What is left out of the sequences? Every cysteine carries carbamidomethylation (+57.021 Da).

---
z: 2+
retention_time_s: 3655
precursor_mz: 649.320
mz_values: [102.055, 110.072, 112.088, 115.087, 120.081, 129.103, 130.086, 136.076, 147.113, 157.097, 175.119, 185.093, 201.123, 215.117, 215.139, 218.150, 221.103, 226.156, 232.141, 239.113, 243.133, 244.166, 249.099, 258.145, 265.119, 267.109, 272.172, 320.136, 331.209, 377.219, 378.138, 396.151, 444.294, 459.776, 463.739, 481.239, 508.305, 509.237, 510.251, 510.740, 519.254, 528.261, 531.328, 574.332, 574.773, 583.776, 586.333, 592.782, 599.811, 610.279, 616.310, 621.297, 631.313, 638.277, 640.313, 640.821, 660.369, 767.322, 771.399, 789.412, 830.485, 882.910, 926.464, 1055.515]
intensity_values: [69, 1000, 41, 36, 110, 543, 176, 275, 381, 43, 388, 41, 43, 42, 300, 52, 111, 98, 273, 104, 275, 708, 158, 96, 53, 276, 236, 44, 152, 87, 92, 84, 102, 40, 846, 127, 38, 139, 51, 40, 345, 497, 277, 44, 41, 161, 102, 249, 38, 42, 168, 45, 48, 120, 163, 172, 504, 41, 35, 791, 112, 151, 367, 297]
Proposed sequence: LEEHEESLVGR
Conf.: secure
Modified residues: none
Formula: C54H88N16O21
Calculated mass: 1296.6310 Da
Bonds covered: 10 of 10
Precursor neutral mass: 1296.625 Da
Residues whose order the peaks leave open: none
Peak assignments:
- 110.072: imm(H)
- 463.739: y8++
- 789.412: y7
- 129.103: internal-VG-CO
- 660.369: y6
- 528.261: y9++
- 175.119: y1
- 926.464: y8
- 519.254: y9-H2O++
- 215.139: a2
- 1055.515: y9
- 531.328: y5
- 267.109: internal-EH
- 243.133: b2
- 232.141: y2
- 592.782: y10++
- 640.313: prec-H2O++
- 583.776: y10-H2O++
- 249.099: internal-EH-H2O
- 331.209: y3
- 509.237: b4
- 481.239: a4
- 638.277: b5
- 239.113: internal-EH-CO
- 444.294: y4
- 396.151: internal-EEH
- 102.055: imm(E)
- 201.123: internal-SL
- 157.097: internal-VG
- 215.117: y2-NH3
- 112.088: imm(R-NH3)
- 767.322: b6
- 771.399: y7-H2O

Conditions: The sample was taken from Homo sapiens. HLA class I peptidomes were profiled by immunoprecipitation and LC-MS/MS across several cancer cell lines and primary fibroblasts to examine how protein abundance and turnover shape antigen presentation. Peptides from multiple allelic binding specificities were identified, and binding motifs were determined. Sample conditions: material: cells; extract: HLA class I bound peptides (immunoprecipitation); fraction: SCX fraction 2. The fragmentation method was HCD.